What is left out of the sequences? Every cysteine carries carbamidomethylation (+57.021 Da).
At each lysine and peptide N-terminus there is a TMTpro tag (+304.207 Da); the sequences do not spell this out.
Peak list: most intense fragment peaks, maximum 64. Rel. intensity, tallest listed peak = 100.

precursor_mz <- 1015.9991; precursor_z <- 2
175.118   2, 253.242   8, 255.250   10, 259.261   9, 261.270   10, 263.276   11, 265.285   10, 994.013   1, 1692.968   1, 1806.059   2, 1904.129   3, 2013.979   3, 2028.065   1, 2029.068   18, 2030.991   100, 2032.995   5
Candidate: AFTTWTANAGIEECR
ID confidence: tentative, 60%
Matched peaks:
175.118	y1
2030.991	precursor

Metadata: The sample originates from Cricetulus griseus. The sample: run type: fraction series; strain: CHO-K1 GS; material: cells; extract: tryptic peptides, high pH reversed-phase fraction; fraction: fraction 3. Proteins were subjected to digestion with trypsin. Analysis was carried out on timsTOF Pro.